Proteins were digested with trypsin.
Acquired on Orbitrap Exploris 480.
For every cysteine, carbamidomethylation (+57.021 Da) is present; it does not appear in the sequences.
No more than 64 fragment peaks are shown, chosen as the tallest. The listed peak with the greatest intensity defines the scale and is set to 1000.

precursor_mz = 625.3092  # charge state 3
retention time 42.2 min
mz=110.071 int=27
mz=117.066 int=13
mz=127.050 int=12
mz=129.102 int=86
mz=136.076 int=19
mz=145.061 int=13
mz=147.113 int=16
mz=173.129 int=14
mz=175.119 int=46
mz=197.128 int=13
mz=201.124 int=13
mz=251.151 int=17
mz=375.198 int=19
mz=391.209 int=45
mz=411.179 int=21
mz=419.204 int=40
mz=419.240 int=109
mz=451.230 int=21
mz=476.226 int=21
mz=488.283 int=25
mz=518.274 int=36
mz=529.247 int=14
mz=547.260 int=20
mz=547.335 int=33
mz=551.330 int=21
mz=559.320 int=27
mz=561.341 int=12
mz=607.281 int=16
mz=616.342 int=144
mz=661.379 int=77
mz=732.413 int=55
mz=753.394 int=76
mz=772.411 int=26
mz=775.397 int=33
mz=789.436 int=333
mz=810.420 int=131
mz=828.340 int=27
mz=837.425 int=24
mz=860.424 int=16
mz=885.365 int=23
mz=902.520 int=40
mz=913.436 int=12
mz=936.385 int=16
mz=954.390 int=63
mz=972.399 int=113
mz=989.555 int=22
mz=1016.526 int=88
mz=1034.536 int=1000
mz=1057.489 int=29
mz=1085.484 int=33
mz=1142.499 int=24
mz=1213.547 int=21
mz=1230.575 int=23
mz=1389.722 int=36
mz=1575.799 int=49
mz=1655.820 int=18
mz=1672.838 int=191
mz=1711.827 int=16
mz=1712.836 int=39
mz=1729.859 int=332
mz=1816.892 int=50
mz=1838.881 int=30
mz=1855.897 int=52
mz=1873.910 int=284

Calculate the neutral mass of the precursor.
Taking the proton mass 1.00728 off the m/z and then multiplying by 3 gives 1872.906 Da.

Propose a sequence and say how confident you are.
1. GSGPADRDESIGANKPFR	very high, 99%

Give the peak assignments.
ion	m/z
y7	789.436
y16	1729.859
precursor	1873.910
y15	1672.838
b10	972.399
y3	419.240
y5	661.379
b10-H2O	954.390
y6	732.413
y17	1816.892
y14	1575.799
y1	175.119
y8	902.520
y16-NH3	1712.836
y12	1389.722
b11	1085.484
y4	547.335
a11	1057.489
y7-NH3	772.411
b12	1142.499
b9	885.365
y9	989.555
b13	1213.547
y15-NH3	1655.820
b13²⁺	607.281
int. SI-CO	173.129
int. SI	201.124
b2	145.061
a2	117.066
b2-H2O	127.050

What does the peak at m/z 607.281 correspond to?
The annotation at m/z 607.281 is b13²⁺, which stands for the first 13 residues (GSGPADRDESIGA), charge 2+.

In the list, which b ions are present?
b2, b9, b10, b11, b12 and b13.

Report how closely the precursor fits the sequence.
m/z calculated: 625.3099. Resulting error: -1.1 ppm.

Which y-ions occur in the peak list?
y1, y3, y4, y5, y6, y7, y8, y9, y12, y14, y15, y16 and y17.